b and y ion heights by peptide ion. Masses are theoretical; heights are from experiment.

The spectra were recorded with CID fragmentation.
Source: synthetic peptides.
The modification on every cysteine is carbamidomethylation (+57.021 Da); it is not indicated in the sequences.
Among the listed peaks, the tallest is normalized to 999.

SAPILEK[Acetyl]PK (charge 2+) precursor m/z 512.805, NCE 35
244.166	20	y2+
256.129	20	b3+
369.213	10	b4+
414.271	30	y3+
433.771	999	y7++
482.297	40	b5+
543.314	50	y4+
611.340	20	b6+
656.398	40	y5+
769.482	10	y6+
781.445	20	b7+
866.535	40	y7+
878.498	30	b8+

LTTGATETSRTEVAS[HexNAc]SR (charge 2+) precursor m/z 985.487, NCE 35
316.187	10	b3+
373.208	20	b4+
444.245	40	b5+
509.762	110	b10++
545.293	20	b6+
554.783	30	y8++
598.299	10	y9++
623.299	40	y4+
648.823	999	y10++
674.336	10	b7+
709.860	30	b14++
713.344	150	y11++
722.368	10	y5+
763.868	30	y12++
775.383	50	b8+
799.387	130	y13++
827.898	250	y14++
851.411	80	y6+
862.415	999	b9+
878.421	300	y15++
898.431	70	b16++
928.945	130	y16++
952.458	80	y7+
1018.516	220	b10+
1119.564	30	b11+
1248.607	220	b12+
1296.639	200	y10+
1347.675	190	b13+
1418.712	210	b14+
1425.682	20	y11+
1526.729	10	y12+
1708.824	50	b15+
1795.856	250	b16+

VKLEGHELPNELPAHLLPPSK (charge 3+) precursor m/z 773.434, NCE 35
331.198	50	y3+
341.255	40	b3+
396.242	70	y7++
397.214	10	b7++
428.250	420	y4+
431.761	40	y8++
453.756	60	b8++
470.297	40	b4+
480.287	150	y9++
502.282	30	b9++
527.319	30	b5+
536.829	190	y10++
541.334	70	y5+
559.304	40	b10++
601.351	30	y11++
623.825	320	b11++
654.419	70	y6+
658.372	50	y12++
664.378	60	b6+
680.367	509	b12++
706.898	190	y13++
728.893	70	b13++
763.440	50	y14++
764.412	180	b14++
791.477	70	y7+
793.420	60	b7+
827.962	40	y15++
832.941	90	b15++
862.515	50	y8+
889.483	220	b16++
896.491	80	y16++
906.504	180	b8+
925.002	140	y17++
946.025	999	b17++
959.567	639	y9+
989.523	90	y18++
994.552	70	b18++
1003.557	30	b9+
1043.078	30	b19++
1046.065	250	y19++
1072.651	60	y10+
1086.594	60	b20++
1117.600	20	b10+
1201.694	10	y11+
1246.643	100	b11+
1359.727	110	b12+
1412.790	20	y13+
1527.817	20	b14+

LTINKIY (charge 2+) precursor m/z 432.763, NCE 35
182.081	468	y1+
215.139	406	b2+
295.165	31	y2+
325.697	83	y5++
328.223	104	b3+
342.226	42	b6++
376.221	42	y6++
442.266	21	b4+
537.303	239	y4+
570.361	125	b5+
650.387	999	y5+
683.445	812	b6+
751.435	135	y6+